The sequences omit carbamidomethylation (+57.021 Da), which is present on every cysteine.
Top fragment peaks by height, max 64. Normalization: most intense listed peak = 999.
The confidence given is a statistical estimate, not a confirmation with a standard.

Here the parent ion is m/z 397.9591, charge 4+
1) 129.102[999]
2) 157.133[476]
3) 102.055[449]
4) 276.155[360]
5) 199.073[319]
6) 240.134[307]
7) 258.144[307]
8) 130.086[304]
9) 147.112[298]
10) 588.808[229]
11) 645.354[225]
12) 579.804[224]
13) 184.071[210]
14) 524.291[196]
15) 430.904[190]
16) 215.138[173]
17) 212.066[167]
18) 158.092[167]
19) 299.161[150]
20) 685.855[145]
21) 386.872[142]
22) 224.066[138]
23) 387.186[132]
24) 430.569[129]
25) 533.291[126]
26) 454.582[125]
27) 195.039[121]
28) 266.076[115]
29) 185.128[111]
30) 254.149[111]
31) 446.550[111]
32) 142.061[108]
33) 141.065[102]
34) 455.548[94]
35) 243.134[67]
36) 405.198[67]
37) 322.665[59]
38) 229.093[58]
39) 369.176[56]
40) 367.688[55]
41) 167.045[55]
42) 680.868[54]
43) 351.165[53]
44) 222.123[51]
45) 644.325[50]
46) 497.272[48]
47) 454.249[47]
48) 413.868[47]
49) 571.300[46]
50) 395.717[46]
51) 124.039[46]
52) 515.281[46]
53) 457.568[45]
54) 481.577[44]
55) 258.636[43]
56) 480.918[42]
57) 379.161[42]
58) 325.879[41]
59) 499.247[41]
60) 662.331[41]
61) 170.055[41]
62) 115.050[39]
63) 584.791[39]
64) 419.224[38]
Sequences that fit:
#1 NNALEKEKEKEEK - secure, 99%
Mods: none | Chemical formula: C66H113N19O26 | Theoretical neutral mass: 1587.8104 Da | Precursor mass error: -2.0 ppm | Cleavages seen: 10 of 12 | Protein match: Structural maintenance of chromosomes protein 4 (SMC4, Q9NTJ3) | Species: Homo sapiens
Ion assignments:
102.055	immonium E
129.102	y1-H2O
130.086	y1-NH3
147.112	y1
212.066	b2-NH3
229.093	b2
258.144	y2-H2O
258.636	y4-NH3^2
276.155	y2
322.665	y5-H2O^2
387.186	y3-H2O
395.717	y6^2
405.198	y3
430.569	y10^3
430.904	y10^3 M+1
454.249	y11^3
481.577	b12^3
515.281	y4-H2O
524.291	y8^2
533.291	y4
579.804	y9-H2O^2
588.808	y9^2
644.325	y5-H2O
645.354	y10^2
662.331	y5
680.868	y11^2

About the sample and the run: Derived from Homo sapiens. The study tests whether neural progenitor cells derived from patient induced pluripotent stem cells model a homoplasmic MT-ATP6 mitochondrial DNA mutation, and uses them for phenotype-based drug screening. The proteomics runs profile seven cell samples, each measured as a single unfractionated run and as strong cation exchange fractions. Conditions of this sample: method: strong cation exchange fractionation; extract: strong cation exchange peptide fraction; fraction: SCX fraction X. The protein sample was treated with trypsin for digestion. Fragmented using HCD.